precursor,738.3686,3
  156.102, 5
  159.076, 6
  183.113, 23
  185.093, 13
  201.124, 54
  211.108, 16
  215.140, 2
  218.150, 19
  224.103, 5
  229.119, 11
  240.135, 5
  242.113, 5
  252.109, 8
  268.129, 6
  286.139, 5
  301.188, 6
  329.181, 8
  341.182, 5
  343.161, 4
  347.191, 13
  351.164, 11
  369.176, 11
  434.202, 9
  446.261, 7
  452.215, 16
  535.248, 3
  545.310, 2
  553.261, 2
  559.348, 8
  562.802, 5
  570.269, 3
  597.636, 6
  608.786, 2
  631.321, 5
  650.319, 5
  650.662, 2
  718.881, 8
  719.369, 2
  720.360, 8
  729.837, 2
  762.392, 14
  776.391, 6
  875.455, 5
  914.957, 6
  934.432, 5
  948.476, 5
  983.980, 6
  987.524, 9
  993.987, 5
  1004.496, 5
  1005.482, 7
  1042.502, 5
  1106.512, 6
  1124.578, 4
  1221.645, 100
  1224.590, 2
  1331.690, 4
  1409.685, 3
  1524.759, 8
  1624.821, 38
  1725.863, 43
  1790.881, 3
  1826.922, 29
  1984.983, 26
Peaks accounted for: 218.15 is y2 +AK, 347.19 is y3 +E, 446.26 is y4 +V, 559.35 is y5 +L, 987.52 is y9, 1124.58 is y10 +H, 562.80 is y10^2+, 1221.65 is y11 +P, 718.88 is y13^2+ +SQ, 762.39 is y14^2+ +S, 1624.82 is y15 +T, 1725.86 is y16 +T, 1826.92 is y17 +T, 1984.98 is y19 +GT, 229.12 is b2 +EV, 286.14 is b3 +G, 329.18 is y3-H2O, 1331.69 is y12-H2O, 983.98 is y19-H2O^2+, 211.11 is b2-H2O, 268.13 is b3-H2O, 369.18 is b4-H2O, 201.12 is a2, 159.08 is GT internal
Hits:
* EVGTTTTSSQPHDDVVLVEAK, 99%
Mods: none
Molecular formula: C93H153N25O37
Calculated mass: 2212.0859 Da
Error: -0.9 ppm
Explained intensity: 66%
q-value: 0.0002
Species: Sordaria macrospora
Measured neutral mass: 2212.084 Da
Order taken from the database: E1-V2, S9-Q10, D13-V16, A20-K21

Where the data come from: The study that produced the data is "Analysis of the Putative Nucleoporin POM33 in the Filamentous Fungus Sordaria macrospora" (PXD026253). Organism of origin: Sordaria macrospora. Mycelium grown 3 d in liquid BMM; anti-TagRFP-T immunoprecipitation on Protein G Dynabeads; SDS-PAGE, lanes cut into 4 pieces, tryptic in-gel digestion, C18 StageTips; nanoLC C18 94 min gradient, Q Exactive HF, top10 HCD DDA; MaxQuant LFQ. Protease used: trypsin. Analysis was carried out on Q Exactive HF. Fragment peaks have been charge-reduced to 1+ wherever their charge could be determined.